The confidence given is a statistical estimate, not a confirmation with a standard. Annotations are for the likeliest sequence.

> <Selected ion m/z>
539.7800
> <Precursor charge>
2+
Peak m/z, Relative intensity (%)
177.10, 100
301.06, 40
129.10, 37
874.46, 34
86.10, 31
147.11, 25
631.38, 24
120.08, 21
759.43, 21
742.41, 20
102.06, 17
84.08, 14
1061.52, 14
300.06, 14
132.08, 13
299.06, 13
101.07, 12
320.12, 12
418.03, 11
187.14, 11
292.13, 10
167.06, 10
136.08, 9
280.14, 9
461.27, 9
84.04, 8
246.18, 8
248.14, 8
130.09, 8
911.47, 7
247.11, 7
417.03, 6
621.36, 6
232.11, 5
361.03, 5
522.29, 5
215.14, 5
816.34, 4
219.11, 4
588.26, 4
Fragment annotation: y1 (147.11), y4 (461.27), y6 (631.38), y7 (759.43), y8 (874.46), b2 (320.12), y1-H2O (129.10), y1-NH3 (130.09), y7-NH3 (742.41), a1 (177.10), a2 (292.13), Imm-Q-NH3 (84.04), Imm-K-NH3 (84.08), Imm-L/I (86.10), Imm-Q (101.07), Imm-F (120.08)
Assignment: (+57.02)-FDQGINSIK (prob. 0.80); else FD(+57.02)QGINSIK (prob. 0.05)
Measured neutral mass: 1077.545 Da

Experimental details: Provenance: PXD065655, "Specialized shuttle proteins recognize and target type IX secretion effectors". The sample was prepared from Flavobacterium johnsoniae. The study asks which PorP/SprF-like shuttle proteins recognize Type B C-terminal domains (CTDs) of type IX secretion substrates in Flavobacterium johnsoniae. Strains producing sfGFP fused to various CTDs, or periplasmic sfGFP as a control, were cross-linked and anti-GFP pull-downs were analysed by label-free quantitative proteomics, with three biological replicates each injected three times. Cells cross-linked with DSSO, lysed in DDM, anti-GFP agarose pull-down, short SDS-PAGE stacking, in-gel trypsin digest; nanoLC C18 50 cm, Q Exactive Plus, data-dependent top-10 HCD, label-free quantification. Sample conditions: strain: CJ1827 (streptomycin-resistant derivative of ATCC 17061); material: cell lysate; medium: Casitone Yeast Extract (CYE); extract: anti-GFP co-immunoprecipitation after DSSO cross-linking. The digestion used trypsin. Measured on Q Exactive Plus. Where isotope peaks gave a fragment's charge, it was converted to its singly charged m/z.